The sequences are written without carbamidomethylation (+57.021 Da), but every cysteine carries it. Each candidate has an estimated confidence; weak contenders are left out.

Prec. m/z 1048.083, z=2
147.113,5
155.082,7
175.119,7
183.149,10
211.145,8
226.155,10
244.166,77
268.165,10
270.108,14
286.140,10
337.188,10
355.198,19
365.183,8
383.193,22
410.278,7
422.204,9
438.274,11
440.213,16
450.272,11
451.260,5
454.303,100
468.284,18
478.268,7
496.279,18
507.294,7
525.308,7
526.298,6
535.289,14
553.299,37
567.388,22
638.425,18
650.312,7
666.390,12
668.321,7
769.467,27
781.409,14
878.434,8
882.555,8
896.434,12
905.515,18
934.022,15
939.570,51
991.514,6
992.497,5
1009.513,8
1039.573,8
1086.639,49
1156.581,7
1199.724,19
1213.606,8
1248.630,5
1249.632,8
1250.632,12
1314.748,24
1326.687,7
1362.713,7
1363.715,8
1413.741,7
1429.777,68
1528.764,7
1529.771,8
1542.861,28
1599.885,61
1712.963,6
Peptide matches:
  IDGPLGLDDLFGLMALPLPK (near certain, 99%)
PTMs: none | Theoretical neutral mass: 2094.1435 Da | Bond coverage: 17 of 19 | Measured neutral mass: 2094.151 Da | Residues whose order the peaks leave open: I1-D2, P17-L18
What each peak is: y1 at 147.113; int GP at 155.082; int PL-CO at 183.149; int PL at 211.145; y2-H2O at 226.155; y2 at 244.166; int GPL at 268.165; int DGP at 270.108; b3 at 286.140; a4 at 355.198; b4-H2O at 365.183; b4 at 383.193; y4 at 454.303; a5 at 468.284; b5-H2O at 478.268; b5 at 496.279; a6 at 525.308; b6-H2O at 535.289; b6 at 553.299; y5 at 567.388; y6 at 638.425; b7 at 666.390; y7 at 769.467; b8 at 781.409; b9-H2O at 878.434; y8 at 882.555; b9 at 896.434; y17(2+) at 905.515; y18(2+) at 934.022; y9 at 939.570; b10-H2O at 991.514; b10 at 1009.513; prec-NH3(2+) at 1039.573; y10 at 1086.639; b11 at 1156.581; y11 at 1199.724; b12 at 1213.606; y12 at 1314.748; b13 at 1326.687; y13 at 1429.777; b15 at 1528.764; b15 13C at 1529.771; y14 at 1542.861; y15 at 1599.885; y16 at 1712.963

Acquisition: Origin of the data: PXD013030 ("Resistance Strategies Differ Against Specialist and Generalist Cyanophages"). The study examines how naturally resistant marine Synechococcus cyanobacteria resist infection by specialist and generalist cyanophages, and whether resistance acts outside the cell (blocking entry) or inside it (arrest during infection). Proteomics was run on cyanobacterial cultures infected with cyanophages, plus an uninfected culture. The sample: organism: Synechococcus; treatment: cyanophage infection. enzyme=trypsin. Acquisition: HCD on Q Exactive.